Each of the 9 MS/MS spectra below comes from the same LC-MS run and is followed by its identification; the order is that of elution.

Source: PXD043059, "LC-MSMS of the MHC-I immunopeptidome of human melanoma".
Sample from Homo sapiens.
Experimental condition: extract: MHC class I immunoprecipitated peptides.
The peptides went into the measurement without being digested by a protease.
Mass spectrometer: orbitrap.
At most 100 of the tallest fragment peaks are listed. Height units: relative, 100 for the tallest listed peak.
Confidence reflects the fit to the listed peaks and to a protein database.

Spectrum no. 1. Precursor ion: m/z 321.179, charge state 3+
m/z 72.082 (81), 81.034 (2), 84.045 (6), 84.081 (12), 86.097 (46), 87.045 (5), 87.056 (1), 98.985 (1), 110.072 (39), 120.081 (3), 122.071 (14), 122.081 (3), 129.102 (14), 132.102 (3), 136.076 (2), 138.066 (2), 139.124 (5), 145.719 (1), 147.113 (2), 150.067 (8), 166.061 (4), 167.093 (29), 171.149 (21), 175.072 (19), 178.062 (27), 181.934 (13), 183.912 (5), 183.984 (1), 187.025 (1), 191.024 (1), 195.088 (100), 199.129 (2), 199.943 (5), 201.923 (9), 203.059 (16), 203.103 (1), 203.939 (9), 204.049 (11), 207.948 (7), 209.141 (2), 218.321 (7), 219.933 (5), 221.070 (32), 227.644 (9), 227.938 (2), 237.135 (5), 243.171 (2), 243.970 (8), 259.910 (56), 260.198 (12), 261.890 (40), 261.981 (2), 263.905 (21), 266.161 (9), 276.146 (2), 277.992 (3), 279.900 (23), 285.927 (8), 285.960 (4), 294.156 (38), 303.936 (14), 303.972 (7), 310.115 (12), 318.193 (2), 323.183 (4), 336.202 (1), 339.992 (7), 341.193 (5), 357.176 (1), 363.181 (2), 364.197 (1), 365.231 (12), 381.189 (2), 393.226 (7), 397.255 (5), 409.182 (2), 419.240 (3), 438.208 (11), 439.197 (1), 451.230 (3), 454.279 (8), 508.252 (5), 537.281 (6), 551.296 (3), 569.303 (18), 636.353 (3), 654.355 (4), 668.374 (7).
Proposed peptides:
#1 GHVVDGHKL [99%]
Elemental formula: C42H68N14O12 | Protein: Probable RNA-binding protein 19 (RBM19, Q9Y4C8) | Observed mass: 960.515 Da
Fragment assignments: y1 (132.102) | y2 (260.198) | y3 (397.255) | y3(2+) (199.129) | y4 (454.279) | y4(2+) (227.644) | y5 (569.303) | y6 (668.374) | b2 (195.088) | b3 (294.156) | b4 (393.226) | b5 (508.252) | y2-NH3 (243.171) | y5-H2O (551.296) | b3-H2O (276.146) | a2 (167.093) | a3 (266.161) | a4 (365.231) | internal HV-CO (209.141) | internal HV (237.135) | internal DGH (310.115) | internal GHK (323.183) | internal HVV (336.202) | internal VDGH (409.182) | internal DGHK (438.208) | internal HVVD (451.230) | V immonium (72.082) | K-NH3 immonium (84.081) | L/I immonium (86.097) | H immonium (110.072)

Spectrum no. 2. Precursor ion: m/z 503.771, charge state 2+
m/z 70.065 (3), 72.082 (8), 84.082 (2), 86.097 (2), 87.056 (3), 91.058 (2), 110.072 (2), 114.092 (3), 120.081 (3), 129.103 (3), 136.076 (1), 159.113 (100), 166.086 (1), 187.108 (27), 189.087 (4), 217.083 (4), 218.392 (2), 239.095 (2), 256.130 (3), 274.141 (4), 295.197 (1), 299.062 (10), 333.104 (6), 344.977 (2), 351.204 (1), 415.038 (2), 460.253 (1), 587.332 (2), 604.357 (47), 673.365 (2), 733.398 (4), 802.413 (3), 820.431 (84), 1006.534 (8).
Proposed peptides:
#1 SVSEPRKGF [99%]
Elemental formula: C44H71N13O14 | Protein: Zinc transporter ZIP6 (SLC39A6, Q13433) | Observed mass: 1005.527 Da
Fragment assignments: y1 (166.086) | y3 (351.204) | y5 (604.357) | y6 (733.398) | y7 (820.431) | y8(2+) (460.253) | b2 (187.108) | b3 (274.141) | y5-NH3 (587.332) | y7-H2O (802.413) | b3-H2O (256.130) | a2 (159.113) | precursor (1006.534) | internal SE-CO (189.087) | internal SE (217.083) | P immonium (70.065) | V immonium (72.082) | K-NH3 immonium (84.082) | F immonium (120.081)

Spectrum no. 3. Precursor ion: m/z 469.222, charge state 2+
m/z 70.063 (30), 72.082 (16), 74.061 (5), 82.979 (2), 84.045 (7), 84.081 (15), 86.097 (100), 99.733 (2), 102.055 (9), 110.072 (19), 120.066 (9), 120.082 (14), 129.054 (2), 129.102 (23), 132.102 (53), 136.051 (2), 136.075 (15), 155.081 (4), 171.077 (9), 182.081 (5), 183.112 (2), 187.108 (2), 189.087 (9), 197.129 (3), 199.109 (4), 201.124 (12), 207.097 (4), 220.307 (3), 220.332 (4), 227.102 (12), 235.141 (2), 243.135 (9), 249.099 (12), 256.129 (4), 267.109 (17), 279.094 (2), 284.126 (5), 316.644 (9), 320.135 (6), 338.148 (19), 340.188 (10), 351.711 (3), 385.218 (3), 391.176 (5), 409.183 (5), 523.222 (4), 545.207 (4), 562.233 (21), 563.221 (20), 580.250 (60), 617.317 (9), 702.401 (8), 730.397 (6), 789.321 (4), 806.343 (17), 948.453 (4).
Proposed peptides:
#1 EHAANGPEL [99%]
Elemental formula: C39H60N12O15 | Protein: Disintegrin and metalloproteinase domain-containing protein 10 (ADAM10, O14672) | Observed mass: 936.429 Da
Fragment assignments: y1 (132.102) | b2 (267.109) | b3 (338.148) | b4 (409.183) | b5 (523.222) | b6 (580.250) | b8 (806.343) | y2-H2O (243.135) | y3-H2O (340.188) | b2-H2O (249.099) | b3-H2O (320.135) | b4-H2O (391.176) | b6-H2O (562.233) | b6-NH3 (563.221) | b8-NH3 (789.321) | a1 (102.055) | internal GP (155.081) | internal PE-CO (199.109) | internal PE (227.102) | internal GPE (284.126) | E-H2O immonium (84.045) | L/I immonium (86.097) | H immonium (110.072)

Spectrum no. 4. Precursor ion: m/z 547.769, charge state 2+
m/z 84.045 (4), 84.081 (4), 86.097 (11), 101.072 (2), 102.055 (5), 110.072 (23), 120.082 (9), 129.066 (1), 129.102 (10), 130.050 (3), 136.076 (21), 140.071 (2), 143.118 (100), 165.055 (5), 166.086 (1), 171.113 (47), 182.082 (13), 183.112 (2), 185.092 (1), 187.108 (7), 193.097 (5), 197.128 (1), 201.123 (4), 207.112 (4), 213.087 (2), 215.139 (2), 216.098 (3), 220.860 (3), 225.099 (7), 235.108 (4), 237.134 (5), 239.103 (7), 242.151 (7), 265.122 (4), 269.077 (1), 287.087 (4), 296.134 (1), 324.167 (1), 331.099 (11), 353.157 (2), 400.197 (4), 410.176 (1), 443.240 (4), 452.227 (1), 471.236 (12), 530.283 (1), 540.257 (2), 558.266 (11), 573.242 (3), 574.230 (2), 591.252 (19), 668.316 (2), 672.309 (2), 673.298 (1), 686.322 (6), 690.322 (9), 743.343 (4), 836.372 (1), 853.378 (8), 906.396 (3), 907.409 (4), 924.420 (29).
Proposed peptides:
#1 AVAYVHSQGY [99%]
Elemental formula: C50H71N13O15 | Protein: Maternal embryonic leucine zipper kinase (MELK, Q14680) | Observed mass: 1093.523 Da
Fragment assignments: y1 (182.082) | y2 (239.103) | y5 (591.252) | y5(2+) (296.134) | y6 (690.322) | y7 (853.378) | y8 (924.420) | b2 (171.113) | b3 (242.151) | y5-H2O (573.242) | y5-NH3 (574.230) | y6-H2O (672.309) | y6-NH3 (673.298) | a2 (143.118) | internal AY-CO (207.112) | internal SQ (216.098) | internal HS (225.099) | internal AY (235.108) | internal VH (237.134) | internal VHS (324.167) | internal HSQ (353.157) | internal YVH (400.197) | internal HSQG (410.176) | internal VHSQ (452.227) | internal AYVH (471.236) | Q-NH3 immonium (84.045) | Q immonium (101.072) | H immonium (110.072) | Y immonium (136.076)

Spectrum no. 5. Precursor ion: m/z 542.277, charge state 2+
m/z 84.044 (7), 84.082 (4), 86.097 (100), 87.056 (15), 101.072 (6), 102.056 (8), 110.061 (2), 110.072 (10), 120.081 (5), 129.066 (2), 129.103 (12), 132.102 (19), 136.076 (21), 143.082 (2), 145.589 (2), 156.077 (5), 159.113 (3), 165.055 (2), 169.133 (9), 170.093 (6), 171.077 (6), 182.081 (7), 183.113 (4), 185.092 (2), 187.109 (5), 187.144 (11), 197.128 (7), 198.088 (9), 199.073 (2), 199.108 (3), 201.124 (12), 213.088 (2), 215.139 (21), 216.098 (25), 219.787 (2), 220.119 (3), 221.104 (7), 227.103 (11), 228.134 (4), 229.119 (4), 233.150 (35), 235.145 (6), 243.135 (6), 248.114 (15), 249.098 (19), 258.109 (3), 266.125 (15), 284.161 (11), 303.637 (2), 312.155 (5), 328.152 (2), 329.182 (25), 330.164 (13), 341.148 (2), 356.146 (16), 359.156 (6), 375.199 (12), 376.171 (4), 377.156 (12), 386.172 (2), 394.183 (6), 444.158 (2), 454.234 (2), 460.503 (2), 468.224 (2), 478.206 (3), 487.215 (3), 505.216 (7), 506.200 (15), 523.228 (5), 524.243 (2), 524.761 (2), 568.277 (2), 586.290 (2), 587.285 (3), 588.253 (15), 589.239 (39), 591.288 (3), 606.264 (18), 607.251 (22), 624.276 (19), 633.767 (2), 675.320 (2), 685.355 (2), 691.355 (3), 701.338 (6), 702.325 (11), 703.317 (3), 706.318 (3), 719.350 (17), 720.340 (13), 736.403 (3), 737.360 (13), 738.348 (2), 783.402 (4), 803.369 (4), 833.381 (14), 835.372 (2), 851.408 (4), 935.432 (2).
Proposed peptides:
#1 QHQETINTL [99%]
Elemental formula: C45H74N14O17 | Protein: Centromere-associated protein E (CENPE, Q02224) | Observed mass: 1082.539 Da
Fragment assignments: y1 (132.102) | y2 (233.150) | b2 (266.125) | b3 (394.183) | b4 (523.228) | b5 (624.276) | b6 (737.360) | b7 (851.408) | y2-H2O (215.139) | y3-H2O (329.182) | y3-NH3 (330.164) | b2-H2O (248.114) | b2-NH3 (249.098) | b3-H2O (376.171) | b3-NH3 (377.156) | b4-H2O (505.216) | b4-NH3 (506.200) | b5-H2O (606.264) | b5-NH3 (607.251) | b5-H2O(2+) (303.637) | b6-H2O (719.350) | b6-NH3 (720.340) | b8-NH3 (935.432) | a1 (101.072) | internal NT-H2O (198.088) | internal NT (216.098) | internal IN (228.134) | internal QE (258.109) | internal QET-H2O (341.148) | internal QET (359.156) | E-H2O immonium (84.044) | L/I immonium (86.097) | N immonium (87.056) | E immonium (102.056) | H immonium (110.072)

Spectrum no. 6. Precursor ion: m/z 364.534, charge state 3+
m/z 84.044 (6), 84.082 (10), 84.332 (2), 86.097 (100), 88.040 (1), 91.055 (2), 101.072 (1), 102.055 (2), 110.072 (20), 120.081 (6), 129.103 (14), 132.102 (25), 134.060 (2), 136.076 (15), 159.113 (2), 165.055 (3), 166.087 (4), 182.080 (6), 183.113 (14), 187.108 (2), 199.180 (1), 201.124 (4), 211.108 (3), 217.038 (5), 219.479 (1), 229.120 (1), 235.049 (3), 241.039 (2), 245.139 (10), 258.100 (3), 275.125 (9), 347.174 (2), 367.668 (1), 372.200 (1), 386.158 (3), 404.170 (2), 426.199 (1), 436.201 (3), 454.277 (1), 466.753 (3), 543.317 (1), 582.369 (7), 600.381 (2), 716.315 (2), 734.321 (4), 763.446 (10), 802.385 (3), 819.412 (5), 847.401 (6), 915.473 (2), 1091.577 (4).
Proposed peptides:
#1 HHEKSDLLI [99%]
Elemental formula: C48H78N14O15 | Protein: Intermembrane lipid transfer protein VPS13C (VPS13C, Q709C8) | Observed mass: 1090.580 Da
Fragment assignments: y1 (132.102) | b2 (275.125) | b3 (404.170) | b6 (734.321) | b6(2+) (367.668) | b7 (847.401) | b3-H2O (386.158) | b6-H2O (716.315) | a7 (819.412) | internal DL-CO (201.124) | internal DL (229.120) | E-H2O immonium (84.044) | K-NH3 immonium (84.082) | L/I immonium (86.097) | D immonium (88.040) | E immonium (102.055) | H immonium (110.072)

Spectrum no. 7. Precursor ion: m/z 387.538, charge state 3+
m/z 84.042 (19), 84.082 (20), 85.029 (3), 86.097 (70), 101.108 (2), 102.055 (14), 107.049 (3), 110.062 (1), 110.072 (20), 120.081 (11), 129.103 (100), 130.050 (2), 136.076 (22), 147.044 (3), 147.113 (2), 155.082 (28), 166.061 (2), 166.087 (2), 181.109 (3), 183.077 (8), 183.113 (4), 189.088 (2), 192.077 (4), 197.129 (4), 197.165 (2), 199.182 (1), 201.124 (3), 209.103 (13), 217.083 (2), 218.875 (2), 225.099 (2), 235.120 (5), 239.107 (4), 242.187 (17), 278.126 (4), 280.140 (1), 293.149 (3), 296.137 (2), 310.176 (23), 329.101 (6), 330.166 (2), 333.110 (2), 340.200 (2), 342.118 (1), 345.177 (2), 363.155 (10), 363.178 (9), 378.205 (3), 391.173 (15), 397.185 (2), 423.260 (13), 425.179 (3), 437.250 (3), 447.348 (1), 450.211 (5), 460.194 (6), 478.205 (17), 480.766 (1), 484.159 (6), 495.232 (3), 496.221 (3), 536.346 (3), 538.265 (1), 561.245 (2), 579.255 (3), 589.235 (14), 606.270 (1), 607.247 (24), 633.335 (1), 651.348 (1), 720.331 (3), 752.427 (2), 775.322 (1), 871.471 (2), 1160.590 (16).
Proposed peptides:
#1 EAAHSEILKY [99%]
Elemental formula: C52H81N13O17 | Protein: Syntaxin-5 (STX5, Q13190) | Observed mass: 1159.592 Da
Fragment assignments: y2 (310.176) | y3 (423.260) | y4 (536.346) | y6 (752.427) | y8(2+) (480.766) | b5 (496.221) | y2-NH3 (293.149) | y7-H2O (871.471) | b2-H2O (183.077) | b4-H2O (391.173) | b5-H2O (478.205) | b6-H2O (607.247) | b7-H2O (720.331) | a1 (102.055) | internal AHS-H2O (278.126) | internal AAH (280.140) | internal AHS (296.137) | internal SEI (330.166) | internal AHSE (425.179) | K-NH3 immonium (84.082) | L/I immonium (86.097) | K immonium (101.108) | H immonium (110.072) | Y immonium (136.076)

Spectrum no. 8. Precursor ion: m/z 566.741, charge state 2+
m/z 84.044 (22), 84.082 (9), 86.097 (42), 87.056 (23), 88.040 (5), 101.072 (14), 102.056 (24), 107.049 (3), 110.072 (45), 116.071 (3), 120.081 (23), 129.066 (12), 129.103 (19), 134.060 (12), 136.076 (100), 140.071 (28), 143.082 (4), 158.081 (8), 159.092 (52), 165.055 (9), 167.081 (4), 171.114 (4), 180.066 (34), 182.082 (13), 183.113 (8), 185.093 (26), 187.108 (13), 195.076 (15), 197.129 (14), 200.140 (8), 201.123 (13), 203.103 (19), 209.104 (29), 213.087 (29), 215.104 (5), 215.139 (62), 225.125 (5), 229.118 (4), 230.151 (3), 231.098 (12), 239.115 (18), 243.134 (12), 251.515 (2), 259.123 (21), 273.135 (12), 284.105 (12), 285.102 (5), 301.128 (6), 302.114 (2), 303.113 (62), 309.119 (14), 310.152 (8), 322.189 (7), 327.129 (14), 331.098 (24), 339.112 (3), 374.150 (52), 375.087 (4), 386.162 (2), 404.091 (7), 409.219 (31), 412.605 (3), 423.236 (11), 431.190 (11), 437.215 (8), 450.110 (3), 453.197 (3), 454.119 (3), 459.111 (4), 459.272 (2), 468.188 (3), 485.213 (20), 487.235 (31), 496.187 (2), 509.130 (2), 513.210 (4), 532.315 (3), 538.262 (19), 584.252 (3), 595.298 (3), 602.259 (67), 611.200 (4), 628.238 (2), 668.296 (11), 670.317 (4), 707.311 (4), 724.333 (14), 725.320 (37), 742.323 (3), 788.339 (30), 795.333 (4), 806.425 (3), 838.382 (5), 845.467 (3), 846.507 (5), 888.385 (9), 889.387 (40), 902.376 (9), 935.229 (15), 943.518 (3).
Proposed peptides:
#1 ETNWDIAHM[+15.9949] [99%]
Elemental formula: C48H69N13O17S | Protein: Proteasome subunit beta type-4 (PSMB4, P28070) | Observed mass: 1131.467 Da
Fragment assignments: y2 (303.113) | y3 (374.150) | y4 (487.235) | y5 (602.259) | y6 (788.339) | y7 (902.376) | b2 (231.098) | y2-CH4SO (239.115) | y2-H2O (285.102) | y3-CH4SO (310.152) | y4-CH4SO (423.236) | y5-CH4SO (538.262) | y5-H2O (584.252) | y7-CH4SO (838.382) | b2-H2O (213.087) | b3-H2O (327.129) | b4-H2O (513.210) | b5-H2O (628.238) | a1 (102.056) | a2 (203.103) | internal IAH (322.189) | internal DIAH (437.215) | E-H2O immonium (84.044) | L/I immonium (86.097) | N immonium (87.056) | D immonium (88.040) | H immonium (110.072) | W immonium (159.092)

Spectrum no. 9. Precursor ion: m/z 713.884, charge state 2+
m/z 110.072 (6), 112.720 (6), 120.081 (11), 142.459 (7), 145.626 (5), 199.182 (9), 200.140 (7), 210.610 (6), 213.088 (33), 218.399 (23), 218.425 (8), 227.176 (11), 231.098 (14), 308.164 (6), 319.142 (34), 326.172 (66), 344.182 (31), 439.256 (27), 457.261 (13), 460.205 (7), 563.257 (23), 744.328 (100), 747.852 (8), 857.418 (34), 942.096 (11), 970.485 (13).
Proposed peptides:
#1 ETIILLPDNVHY [99%]
Elemental formula: C66H103N15O20 | Protein: Exosome RNA helicase MTR4 (MTREX, P42285) | Observed mass: 1425.753 Da
Fragment assignments: y2 (319.142) | y6 (744.328) | y7 (857.418) | y8 (970.485) | b2 (231.098) | b3 (344.182) | b4 (457.261) | b2-H2O (213.088) | b3-H2O (326.172) | b4-H2O (439.256) | internal II-CO (199.182) | internal II (227.176) | internal PDNVH (563.257) | H immonium (110.072)